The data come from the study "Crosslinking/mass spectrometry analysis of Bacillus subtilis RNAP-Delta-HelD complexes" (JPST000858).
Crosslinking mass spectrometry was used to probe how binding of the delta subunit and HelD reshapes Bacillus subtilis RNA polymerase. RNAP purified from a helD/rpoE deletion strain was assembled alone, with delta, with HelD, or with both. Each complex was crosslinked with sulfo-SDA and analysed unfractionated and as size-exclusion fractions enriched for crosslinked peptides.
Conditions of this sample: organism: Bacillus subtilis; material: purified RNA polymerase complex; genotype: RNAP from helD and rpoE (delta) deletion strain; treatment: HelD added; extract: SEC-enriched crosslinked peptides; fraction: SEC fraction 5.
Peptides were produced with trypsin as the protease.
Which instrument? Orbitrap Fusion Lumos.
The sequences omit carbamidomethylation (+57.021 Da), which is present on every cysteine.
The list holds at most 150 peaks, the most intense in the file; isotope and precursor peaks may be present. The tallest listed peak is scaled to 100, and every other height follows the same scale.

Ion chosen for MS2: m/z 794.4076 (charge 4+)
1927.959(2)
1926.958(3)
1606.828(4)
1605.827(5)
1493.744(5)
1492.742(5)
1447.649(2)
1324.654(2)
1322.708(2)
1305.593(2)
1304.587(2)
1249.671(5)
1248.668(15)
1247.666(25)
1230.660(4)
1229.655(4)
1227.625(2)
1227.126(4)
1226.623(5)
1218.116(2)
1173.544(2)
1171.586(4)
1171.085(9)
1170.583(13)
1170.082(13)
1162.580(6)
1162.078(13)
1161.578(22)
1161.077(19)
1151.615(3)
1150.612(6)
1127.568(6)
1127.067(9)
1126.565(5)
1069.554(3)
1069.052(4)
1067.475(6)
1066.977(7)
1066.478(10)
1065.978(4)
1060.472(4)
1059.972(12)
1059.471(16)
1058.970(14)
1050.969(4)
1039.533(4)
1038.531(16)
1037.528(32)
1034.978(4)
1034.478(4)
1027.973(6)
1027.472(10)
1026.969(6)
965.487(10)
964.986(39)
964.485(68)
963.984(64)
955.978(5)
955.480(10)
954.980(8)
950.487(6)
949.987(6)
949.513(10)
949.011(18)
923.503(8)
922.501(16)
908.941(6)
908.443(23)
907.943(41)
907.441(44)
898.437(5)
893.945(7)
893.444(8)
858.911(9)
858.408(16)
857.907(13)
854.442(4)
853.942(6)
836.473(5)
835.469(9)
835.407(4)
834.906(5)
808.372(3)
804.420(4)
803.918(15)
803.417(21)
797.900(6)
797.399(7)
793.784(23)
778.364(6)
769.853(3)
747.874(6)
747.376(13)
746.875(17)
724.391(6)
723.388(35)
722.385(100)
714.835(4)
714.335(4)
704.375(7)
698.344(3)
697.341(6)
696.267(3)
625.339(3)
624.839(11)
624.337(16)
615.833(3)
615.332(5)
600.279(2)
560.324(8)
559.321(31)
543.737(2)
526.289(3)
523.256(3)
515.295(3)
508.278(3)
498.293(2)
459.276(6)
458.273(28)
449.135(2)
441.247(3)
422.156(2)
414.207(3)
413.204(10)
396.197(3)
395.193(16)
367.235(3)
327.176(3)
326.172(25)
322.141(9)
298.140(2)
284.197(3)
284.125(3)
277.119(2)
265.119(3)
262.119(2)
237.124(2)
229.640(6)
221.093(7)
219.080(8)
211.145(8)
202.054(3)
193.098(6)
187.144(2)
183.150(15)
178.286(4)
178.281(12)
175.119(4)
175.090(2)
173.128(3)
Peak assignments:
mz,ion
175.119,y1
193.098,a2
221.093,b2
229.640,y4++
284.125,int PAD
326.172,int PID
327.176,int PID iso1
367.235,int PIGV
413.204,int PIDS
414.207,int PIDS iso1
441.247,y4-NH3
458.273,y4
459.276,y4 iso1
526.289,int PIDSI
559.321,y5
560.324,y5 iso1
615.332,y11-H2O++
615.833,y11-H2O++ iso1
624.337,y11++
624.839,y11++ iso1
625.339,y11++ iso2
704.375,y6-H2O
722.385,y6
723.388,y6 iso1
724.391,y6 iso2
835.469,y7
836.473,y7 iso1
858.408,b16++
858.911,b16++ iso1
922.501,y8
923.503,y8 iso1
1037.528,y9
1038.531,y9 iso1
1039.533,y9 iso2
1127.067,b21++
1127.568,b21++ iso1
1150.612,y10
1151.615,y10 iso1
1218.116,b23-H2O++
1229.655,y11-H2O
1230.660,y11-H2O iso1
1247.666,y11
1248.668,y11 iso1
1249.671,y11 iso2
Leading candidate: GYSPADTNKRDDQPIGVIPIDSIYTPVSR
How sure: probable, 90%
Molecular formula: C139H220N38O47 | Monoisotopic mass: 3173.5993 Da | Precursor mass error: +0.6 ppm | Explained intensity: 36% | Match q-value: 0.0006